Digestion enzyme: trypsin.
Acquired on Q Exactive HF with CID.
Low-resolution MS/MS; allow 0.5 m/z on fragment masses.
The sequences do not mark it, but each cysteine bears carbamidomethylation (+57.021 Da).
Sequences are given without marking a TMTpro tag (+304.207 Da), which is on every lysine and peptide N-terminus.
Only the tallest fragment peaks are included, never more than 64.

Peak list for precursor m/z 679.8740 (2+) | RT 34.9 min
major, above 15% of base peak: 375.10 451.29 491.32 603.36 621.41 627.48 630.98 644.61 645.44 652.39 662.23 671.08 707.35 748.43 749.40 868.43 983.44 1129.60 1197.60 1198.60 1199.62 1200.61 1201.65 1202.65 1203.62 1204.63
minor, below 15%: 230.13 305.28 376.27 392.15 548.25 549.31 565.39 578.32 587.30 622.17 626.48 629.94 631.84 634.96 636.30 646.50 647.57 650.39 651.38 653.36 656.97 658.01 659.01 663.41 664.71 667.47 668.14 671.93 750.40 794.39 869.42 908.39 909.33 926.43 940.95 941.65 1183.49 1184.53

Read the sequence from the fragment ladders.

The precursor at m/z 679.8740 with charge 2+ has a neutral mass of 1357.733 Da.

Start at 19.018 (water plus a proton) and follow the y series from the C-terminus:
y1 451.29: +432.27 = K(+304.21)
y2 565.39: +114.10 = N
y3 652.39: +87.00 = S
y5 868.43: +216.04 = tentatively D + T, or E + S, order unknown
y6 983.44: +115.01 = D
Gap from the last y ion to MH+: 375.30 = A with the terminal +304.21

Take a proton (1.007) as the start and read the b series from the N-terminus:
b1 376.27: +375.26 = A with the terminal +304.21
b2 491.32: +115.05 = D
b3 578.32: +87.00 = S
b4 707.35: +129.03 = E
b5 794.39: +87.04 = S
b6 908.39: +114.00 = N
Difference between MH+ less water and the last b ion: 432.34 = K(+304.21)

Peptide: ADSESNK | calculated mass: 1357.733 Da.

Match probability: 99%
Ions assigned: b1 (376.27), y1 (451.29), b2 (491.32), y2-NH3 (548.25), y2 (565.39), b3 (578.32), y3 (652.39), y3 M+1 (653.36), parent-H2O 2+ (671.08), b4 (707.35), b5 (794.39), y5 (868.43), y5 M+1 (869.42), b6 (908.39), y6 (983.44)